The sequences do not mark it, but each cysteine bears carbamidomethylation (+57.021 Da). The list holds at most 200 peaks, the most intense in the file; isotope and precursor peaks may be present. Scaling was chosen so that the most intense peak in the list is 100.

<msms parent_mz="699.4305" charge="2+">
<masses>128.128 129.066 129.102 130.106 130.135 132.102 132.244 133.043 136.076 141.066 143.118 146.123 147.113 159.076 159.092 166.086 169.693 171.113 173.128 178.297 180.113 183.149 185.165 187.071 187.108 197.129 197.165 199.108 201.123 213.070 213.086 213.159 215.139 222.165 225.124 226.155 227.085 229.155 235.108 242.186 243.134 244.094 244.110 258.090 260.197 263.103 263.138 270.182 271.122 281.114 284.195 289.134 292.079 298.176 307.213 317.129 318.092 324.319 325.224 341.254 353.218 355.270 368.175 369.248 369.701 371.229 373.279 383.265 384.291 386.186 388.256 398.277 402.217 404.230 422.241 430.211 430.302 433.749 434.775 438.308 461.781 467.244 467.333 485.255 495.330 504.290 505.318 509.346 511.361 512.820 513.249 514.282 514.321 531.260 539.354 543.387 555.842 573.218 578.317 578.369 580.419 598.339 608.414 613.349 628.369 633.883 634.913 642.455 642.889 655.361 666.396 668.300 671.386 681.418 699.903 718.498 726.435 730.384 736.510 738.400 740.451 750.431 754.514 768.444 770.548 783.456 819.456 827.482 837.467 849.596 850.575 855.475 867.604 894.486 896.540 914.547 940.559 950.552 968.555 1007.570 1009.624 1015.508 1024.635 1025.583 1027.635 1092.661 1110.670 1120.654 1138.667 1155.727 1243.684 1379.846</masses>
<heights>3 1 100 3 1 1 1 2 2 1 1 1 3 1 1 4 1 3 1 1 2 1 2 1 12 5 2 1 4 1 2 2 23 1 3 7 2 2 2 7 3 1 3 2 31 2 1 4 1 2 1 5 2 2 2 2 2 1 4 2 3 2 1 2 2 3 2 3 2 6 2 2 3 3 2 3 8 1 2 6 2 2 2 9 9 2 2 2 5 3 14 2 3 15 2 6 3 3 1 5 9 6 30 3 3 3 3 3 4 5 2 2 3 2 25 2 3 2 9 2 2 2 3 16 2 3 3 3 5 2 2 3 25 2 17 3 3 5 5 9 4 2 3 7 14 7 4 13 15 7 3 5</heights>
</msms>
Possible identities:
1) ELKCPKVIGIKL (prob. 99%)
Formula: C64H116N16O16S | Precursor mass error: -0.8 ppm | Matched intensity: 45% | Backbone bonds with an ion: 11 of 11 | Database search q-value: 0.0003 | Protein: Probable aconitate hydratase, mitochondrial (aco-2, P34455) | Position in protein: 220-231 | Taxon: Caenorhabditis elegans | Order not shown by the fragments: none
Fragment assignments: 132.102 y1, 260.197 y2, 373.279 y3, 430.302 y4, 543.387 y5, 642.455 y6, 770.548 y7, 867.604 y8, 1027.635 y9, 514.321 y9++, 1155.727 y10, 578.369 y10++, 634.913 y11++, 243.134 b2, 371.229 b3, 531.260 b4, 855.475 b7, 968.555 b8, 1025.583 b9, 1138.667 b10, 633.883 b11++, 242.186 y2-H2O, 355.270 y3-H2O, 850.575 y8-NH3, 225.124 b2-H2O, 353.218 b3-H2O, 513.249 b4-H2O, 738.400 b6-H2O, 369.701 b6-H2O++, 837.467 b7-H2O, 950.552 b8-H2O, 1007.570 b9-H2O, 504.290 b9-H2O++, 1120.654 b10-H2O, 215.139 a2, 827.482 a7, 1110.670 a10, 270.182 internal VIG, 284.195 internal IGI, 325.224 internal PKV, 341.254 internal KVI, 383.265 internal VIGI, 386.186 internal KCP, 398.277 internal KVIG, 402.217 internal LKC, 438.308 internal PKVI, 485.255 internal CPKV, 495.330 internal PKVIG, 514.282 internal KCPK, 608.414 internal PKVIGI, 133.043 imm. C(cam)

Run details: The sample derives from Caenorhabditis elegans. Sample conditions: strain: syp-4::ha(ie29); gfp::cosa-1(meIs8); genotype: HA-tagged SYP-4, GFP-tagged COSA-1; material: meiotic nuclei from germline; time: young adult (48 hours after L1); medium: peptone-enriched nematode growth medium with E. coli OP50; treatment: bait: anti-HA antibody (SYP-4::HA); extract: anti-HA immunoprecipitation, in-gel digestion. Digestion of the proteins employed chymotrypsin.